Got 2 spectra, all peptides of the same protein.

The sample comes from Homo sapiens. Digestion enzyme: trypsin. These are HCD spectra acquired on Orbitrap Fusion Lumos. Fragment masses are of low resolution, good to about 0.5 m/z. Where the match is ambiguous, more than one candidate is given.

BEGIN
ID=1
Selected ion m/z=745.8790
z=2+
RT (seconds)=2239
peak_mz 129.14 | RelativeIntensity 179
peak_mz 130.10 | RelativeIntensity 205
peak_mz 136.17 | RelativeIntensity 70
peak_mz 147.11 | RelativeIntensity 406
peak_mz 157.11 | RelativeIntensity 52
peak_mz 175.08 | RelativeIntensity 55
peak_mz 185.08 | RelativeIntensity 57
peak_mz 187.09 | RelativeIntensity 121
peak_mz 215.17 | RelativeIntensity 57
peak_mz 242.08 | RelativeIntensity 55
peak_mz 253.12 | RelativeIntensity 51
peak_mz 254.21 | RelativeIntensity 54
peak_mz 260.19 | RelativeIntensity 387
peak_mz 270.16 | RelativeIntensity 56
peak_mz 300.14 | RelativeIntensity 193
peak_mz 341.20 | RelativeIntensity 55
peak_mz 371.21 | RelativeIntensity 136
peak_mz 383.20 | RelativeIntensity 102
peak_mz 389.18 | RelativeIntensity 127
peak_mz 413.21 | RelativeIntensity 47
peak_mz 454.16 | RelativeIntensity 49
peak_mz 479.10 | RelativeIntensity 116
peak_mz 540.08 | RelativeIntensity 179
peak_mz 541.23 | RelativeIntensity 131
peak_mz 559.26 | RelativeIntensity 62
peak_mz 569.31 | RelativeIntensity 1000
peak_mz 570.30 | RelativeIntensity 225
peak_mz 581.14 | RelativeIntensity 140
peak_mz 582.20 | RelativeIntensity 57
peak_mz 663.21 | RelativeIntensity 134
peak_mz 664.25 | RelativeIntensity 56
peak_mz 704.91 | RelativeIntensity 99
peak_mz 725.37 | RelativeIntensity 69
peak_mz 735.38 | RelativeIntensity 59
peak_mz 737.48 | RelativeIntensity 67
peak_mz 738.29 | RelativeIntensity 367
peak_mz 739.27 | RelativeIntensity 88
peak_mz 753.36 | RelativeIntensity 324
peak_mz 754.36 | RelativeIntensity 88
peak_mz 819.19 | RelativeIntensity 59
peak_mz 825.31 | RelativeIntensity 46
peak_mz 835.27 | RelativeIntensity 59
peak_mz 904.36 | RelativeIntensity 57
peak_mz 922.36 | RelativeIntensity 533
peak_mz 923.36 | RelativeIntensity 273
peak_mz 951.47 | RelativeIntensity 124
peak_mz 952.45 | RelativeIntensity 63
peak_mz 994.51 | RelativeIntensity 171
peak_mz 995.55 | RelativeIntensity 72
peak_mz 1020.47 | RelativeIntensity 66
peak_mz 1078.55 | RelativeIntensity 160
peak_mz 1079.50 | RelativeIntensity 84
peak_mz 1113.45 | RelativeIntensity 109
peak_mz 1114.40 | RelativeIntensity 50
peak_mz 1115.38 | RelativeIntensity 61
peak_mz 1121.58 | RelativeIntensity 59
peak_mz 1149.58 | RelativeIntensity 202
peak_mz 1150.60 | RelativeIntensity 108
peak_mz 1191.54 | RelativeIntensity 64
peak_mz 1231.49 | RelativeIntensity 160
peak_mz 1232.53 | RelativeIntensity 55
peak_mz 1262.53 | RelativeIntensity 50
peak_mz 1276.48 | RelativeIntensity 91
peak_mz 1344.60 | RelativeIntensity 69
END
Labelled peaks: y1 at 147.11, y2 at 260.19, y3 at 389.18, y6 at 738.29, y7 at 825.31, y8 at 922.36, y9 at 1078.55, y10 at 1191.54, b2 at 187.09, b3 at 300.14, b4 at 413.21, b5 at 569.31, b7 at 753.36, b9 at 951.47, b11 at 1231.49, b12 at 1344.60, y1-H2O at 129.14, y1-NH3 at 130.10, y2-H2O at 242.08, y3-H2O at 371.21, y8-H2O at 904.36, b7-H2O at 735.38, a7 at 725.37, y4 or y9++ at 540.08, b5 M+1 at 570.30, y6 M+1 at 739.27, b7 M+1 at 754.36, y8 M+1 at 923.36, b9 M+1 at 952.45, y9 M+1 at 1079.50, b11 M+1 at 1232.53
Sequence: GELLRPSPTC[+47.9847]EIK - fairly high, 90%

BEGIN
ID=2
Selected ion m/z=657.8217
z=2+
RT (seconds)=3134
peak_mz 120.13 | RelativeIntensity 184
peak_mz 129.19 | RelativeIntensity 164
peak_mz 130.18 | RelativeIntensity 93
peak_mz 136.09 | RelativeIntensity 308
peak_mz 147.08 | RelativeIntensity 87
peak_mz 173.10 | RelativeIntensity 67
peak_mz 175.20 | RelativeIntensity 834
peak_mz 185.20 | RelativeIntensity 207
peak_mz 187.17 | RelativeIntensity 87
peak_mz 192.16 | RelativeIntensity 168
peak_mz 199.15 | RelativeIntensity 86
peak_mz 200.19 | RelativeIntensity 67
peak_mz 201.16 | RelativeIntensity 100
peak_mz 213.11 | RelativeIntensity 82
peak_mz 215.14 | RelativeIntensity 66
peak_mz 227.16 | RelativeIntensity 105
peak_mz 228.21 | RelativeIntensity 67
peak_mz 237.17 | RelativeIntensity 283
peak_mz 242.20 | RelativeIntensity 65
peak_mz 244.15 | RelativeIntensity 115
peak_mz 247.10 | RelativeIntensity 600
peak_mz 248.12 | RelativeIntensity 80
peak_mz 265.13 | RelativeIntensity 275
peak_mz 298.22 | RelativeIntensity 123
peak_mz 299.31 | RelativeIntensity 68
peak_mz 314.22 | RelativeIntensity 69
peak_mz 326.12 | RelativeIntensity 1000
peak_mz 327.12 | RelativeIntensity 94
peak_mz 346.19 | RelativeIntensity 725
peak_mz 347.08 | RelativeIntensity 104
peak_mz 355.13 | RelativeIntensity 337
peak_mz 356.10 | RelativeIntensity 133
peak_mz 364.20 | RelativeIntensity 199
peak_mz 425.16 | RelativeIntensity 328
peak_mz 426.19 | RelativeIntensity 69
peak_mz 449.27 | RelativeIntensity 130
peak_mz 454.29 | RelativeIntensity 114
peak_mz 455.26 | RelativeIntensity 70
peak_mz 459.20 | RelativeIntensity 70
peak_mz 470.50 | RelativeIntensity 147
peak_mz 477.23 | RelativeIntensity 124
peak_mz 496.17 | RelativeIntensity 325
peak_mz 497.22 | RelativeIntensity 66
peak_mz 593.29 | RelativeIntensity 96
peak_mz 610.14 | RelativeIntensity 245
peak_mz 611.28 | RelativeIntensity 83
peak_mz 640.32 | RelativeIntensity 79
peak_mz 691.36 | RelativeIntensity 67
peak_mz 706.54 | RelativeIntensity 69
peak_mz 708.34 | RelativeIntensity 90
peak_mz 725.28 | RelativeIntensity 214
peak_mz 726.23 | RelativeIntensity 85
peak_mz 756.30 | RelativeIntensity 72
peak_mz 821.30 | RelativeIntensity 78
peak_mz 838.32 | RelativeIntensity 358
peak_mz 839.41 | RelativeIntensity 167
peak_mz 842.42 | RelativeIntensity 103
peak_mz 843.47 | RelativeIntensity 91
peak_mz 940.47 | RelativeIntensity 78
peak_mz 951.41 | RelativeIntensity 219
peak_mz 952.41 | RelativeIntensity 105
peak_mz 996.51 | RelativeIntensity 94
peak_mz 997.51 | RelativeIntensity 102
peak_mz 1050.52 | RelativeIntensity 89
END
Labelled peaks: y1 at 175.20, y2 at 326.12, y3 at 425.16, y4 at 496.17, y5 at 610.14, y6 at 725.28, y7 at 838.32, y8 at 951.41, y9 at 1050.52, b2 at 265.13, b3 at 364.20, b4 at 477.23, y7-NH3 at 821.30, b2-H2O at 247.10, b3-H2O at 346.19, b4-H2O at 459.20, a2 at 237.17, a4 at 449.27, y3 M+1 at 426.19, y4 M+1 at 497.22, y5 M+1 at 611.28, y6 M+1 at 726.23, y7 M+1 at 839.41, y8 M+1 at 952.41
Sequence: YTVILDNAVC[+47.9847]R - fairly high, 90%

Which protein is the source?
Titin (TTN, Q8WZ42).